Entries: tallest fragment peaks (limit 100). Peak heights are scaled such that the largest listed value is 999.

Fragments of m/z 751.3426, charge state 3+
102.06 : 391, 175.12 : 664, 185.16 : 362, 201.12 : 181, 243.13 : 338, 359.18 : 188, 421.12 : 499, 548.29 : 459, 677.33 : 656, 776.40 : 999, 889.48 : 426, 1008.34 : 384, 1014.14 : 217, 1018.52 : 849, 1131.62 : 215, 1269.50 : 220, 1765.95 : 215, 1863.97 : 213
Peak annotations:
E immonium 102.06
y1 175.12
EL internal 243.13
b3 421.12
y4 548.29
y5 677.33
y6 776.40
y7 889.48
b8 1008.34
y8 1018.52
y9 1131.62
Leading candidate: C[+71.0371]DMVDDEELLELVEME[+14.0157]VR, probability 0.40; alternatively something unlisted, probability 0.60
Observed mass: 2251.006 Da

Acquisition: The sample was taken from Bacillus subtilis subsp. subtilis str. 168. Sample details: strain: 168. The peptides result from digestion with trypsin. Recorded on Q Exactive.